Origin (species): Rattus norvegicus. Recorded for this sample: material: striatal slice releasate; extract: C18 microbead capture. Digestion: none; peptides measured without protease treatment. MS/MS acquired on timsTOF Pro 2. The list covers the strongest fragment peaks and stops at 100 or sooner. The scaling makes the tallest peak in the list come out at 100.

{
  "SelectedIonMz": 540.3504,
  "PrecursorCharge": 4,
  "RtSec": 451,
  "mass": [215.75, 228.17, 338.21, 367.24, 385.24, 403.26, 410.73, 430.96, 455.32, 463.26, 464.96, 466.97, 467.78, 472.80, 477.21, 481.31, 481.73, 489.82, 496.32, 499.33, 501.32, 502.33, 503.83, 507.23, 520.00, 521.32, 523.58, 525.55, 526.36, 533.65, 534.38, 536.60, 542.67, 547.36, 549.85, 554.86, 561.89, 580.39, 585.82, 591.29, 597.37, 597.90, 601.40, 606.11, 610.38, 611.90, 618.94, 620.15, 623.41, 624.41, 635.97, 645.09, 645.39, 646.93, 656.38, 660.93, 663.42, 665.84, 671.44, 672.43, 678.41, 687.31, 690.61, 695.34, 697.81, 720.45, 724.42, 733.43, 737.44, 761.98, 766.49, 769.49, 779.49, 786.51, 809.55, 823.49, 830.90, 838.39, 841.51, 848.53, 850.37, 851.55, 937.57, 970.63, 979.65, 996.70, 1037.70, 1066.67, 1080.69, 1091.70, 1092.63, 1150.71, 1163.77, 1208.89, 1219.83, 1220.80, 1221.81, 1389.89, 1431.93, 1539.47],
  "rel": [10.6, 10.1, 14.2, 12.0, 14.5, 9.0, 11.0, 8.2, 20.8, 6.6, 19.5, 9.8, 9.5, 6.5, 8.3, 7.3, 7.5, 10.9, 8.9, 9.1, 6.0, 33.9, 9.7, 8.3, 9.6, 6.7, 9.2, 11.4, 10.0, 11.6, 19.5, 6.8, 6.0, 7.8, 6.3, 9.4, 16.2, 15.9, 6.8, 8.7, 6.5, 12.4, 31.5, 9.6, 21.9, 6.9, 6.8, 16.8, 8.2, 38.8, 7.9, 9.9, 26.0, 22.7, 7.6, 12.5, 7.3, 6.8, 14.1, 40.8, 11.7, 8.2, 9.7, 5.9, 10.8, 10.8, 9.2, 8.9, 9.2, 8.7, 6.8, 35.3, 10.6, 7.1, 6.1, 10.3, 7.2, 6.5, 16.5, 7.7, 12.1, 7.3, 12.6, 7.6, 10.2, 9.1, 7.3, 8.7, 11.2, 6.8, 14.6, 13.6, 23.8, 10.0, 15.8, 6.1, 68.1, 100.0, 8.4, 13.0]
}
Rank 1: PKGKKAKGKKVAPAPAVVKKQ
Conf.: 0.99
Mods: none; Elemental formula: C99H180N30O23; Matched intensity: 34%; Bond coverage: 10 of 20; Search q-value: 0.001; Neutral mass: 2157.372 Da; Stretches of unproven order: P1-K2, G3-A6, K7-K10, V11-A12, P13-A14
Ion assignments: b14+ = 1389.89; b12+ = 1221.81; y6+ = 672.43; y7+ = 769.49; y4+ = 502.33; y5+ = 601.40; b6+ = 610.38; y7++ = 385.24; b20+++ = 671.44; y9+ = 937.57; b16++ = 779.49; y8-NH3+ = 823.49; b10++ = 526.36; y19+++ = 645.09; b16+++ = 520.00; y3+ = 403.26; b15+++ = 496.32; y15-NH3++ = 766.49